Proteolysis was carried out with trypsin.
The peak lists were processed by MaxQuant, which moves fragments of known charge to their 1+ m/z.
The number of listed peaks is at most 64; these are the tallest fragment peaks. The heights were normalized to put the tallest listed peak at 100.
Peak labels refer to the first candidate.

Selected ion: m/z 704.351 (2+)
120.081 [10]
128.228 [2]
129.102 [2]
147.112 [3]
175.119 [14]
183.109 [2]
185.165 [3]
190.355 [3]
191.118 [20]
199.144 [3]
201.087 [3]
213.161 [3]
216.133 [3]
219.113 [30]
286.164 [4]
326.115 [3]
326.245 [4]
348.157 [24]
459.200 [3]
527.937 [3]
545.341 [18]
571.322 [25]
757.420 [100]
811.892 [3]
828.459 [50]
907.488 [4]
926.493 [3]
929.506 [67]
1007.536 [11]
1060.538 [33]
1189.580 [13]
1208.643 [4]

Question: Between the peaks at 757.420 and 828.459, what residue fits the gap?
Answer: For a gap of 71.039, the match is alanine (A), with residue mass 71.037.

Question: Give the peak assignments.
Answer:
m/z 175.119: y1 +R
m/z 545.341: y5
m/z 757.420: y7 +PD
m/z 828.459: y8 +A
m/z 929.506: y9 +T
m/z 1060.538: y10 +M
m/z 1189.580: y11 +E
m/z 219.113: b2 +FA
m/z 348.157: b3 +E
m/z 191.118: a2
m/z 199.144: int. VV
m/z 201.087: int. AE
m/z 120.081: imm F

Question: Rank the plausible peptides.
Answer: FAEMTAPDTAVVR, high, 99%

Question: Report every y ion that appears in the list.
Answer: y1, y5, y7, y8, y9, y10 and y11.

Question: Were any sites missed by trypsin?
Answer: Count: 0.

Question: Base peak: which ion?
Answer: Ion: y7. m/z: 757.420. Corresponds to the last 7 residues (PDTAVVR), charge 1+.

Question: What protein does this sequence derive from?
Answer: Myelin expression factor 2 isoform X1 (LOC118273990, A0A9R0DBK3, Spodoptera frugiperda), residues 485 to 497; the same sequence is also encoded elsewhere (other genes: 2).